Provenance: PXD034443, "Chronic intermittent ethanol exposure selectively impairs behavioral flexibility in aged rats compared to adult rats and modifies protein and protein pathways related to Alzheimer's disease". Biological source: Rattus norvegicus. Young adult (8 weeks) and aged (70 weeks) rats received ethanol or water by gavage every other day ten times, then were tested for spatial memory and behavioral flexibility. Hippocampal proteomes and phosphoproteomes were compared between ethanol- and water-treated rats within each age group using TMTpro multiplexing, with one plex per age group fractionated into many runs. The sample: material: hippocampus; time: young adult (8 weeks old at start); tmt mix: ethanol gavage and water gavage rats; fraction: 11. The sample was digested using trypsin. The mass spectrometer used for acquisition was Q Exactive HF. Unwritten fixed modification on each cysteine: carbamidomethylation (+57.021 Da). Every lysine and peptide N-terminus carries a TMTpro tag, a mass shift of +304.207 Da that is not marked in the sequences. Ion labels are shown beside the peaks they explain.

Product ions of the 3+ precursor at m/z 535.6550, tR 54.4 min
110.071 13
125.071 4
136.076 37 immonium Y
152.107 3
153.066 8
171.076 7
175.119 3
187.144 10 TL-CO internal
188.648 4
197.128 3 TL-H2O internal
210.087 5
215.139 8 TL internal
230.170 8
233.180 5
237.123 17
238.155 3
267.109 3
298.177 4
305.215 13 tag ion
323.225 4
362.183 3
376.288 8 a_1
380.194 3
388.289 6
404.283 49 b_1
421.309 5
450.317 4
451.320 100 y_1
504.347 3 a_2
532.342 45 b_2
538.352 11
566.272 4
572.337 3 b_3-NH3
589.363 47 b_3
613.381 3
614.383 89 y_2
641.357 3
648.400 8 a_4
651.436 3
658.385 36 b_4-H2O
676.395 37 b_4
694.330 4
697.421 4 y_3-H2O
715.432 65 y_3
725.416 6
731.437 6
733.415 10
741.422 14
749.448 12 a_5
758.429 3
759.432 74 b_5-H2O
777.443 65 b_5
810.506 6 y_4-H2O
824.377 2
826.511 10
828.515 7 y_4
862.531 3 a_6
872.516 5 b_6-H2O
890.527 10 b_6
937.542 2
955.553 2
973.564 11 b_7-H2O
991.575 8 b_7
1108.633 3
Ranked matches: {"VQGSTLTYK": 0.99}
Elemental formula: C60[13C]14H123N13[15N]4O21
Precursor error: +0.1 ppm
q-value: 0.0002
Observed mass: 1603.943 Da